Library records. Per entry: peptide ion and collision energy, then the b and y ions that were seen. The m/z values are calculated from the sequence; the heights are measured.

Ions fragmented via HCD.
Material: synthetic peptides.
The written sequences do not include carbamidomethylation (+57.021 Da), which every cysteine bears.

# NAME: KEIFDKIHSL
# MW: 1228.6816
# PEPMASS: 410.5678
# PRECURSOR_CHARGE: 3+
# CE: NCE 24
M/Z,I,annotation
110.071,5,immonium H
132.102,35,y1
219.134,85,y2
258.145,5,b2
299.190,35,y5^2
356.193,25,y3
356.703,5,y6^2
371.229,25,b3
430.237,20,y7^2
469.277,35,y4
486.779,40,y8^2
506.285,90,b8^2
518.297,15,b4
549.801,50,b9^2
551.301,100,y9^2
597.372,20,y5
633.324,25,b5
712.399,25,y6
859.467,35,y7
//

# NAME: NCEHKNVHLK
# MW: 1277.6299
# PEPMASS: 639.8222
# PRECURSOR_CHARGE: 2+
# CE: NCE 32
M/Z,I,annotation
147.113,73,y1
260.197,50,y2
275.081,16,b2
397.256,9,y3
404.123,11,b3
438.264,10,y7^2
510.227,36,b8^2
541.182,7,b4
566.769,35,b9^2
582.801,20,y9^2
610.367,8,y5
669.277,7,b5
738.462,15,y6
875.521,13,y7
882.389,10,b7
1004.564,13,y8
1019.448,100,b8
1132.532,17,b9
//

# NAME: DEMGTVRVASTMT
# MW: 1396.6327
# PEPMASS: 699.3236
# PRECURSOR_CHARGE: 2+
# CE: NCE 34
M/Z,I,annotation
120.066,28,y1
245.077,100,b2
251.106,36,y2
352.154,3,y3
376.117,8,b3
395.182,5,b7^2
433.139,5,b4
480.234,4,b9^2
534.186,2,b5
765.392,14,y7
789.356,15,b7
864.461,13,y8
888.424,9,b8
959.461,20,b9
965.508,8,y9
1022.530,35,y10
1046.494,15,b10
1147.541,31,b11
1153.570,14,y11
1278.582,4,b12
//

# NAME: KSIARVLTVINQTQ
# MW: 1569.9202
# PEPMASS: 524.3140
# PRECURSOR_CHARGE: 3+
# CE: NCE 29
M/Z,I,annotation
147.076,100,y1
216.134,1,b2
248.124,30,y2
384.758,2,b7^2
435.282,5,b8^2
484.816,35,b9^2
541.358,28,b10^2
598.380,30,b11^2
662.409,31,b12^2
712.933,14,b13^2
768.509,3,b7
869.557,2,b8
968.625,6,b9
1081.709,6,b10
1195.752,4,b11
//

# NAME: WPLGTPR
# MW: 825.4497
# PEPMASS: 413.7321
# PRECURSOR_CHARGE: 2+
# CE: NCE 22
M/Z,I,annotation
272.172,7,y2
284.139,12,b2
320.692,86,y6^2
373.219,2,y3
397.223,7,b3
430.241,49,y4
543.325,50,y5
640.378,100,y6
//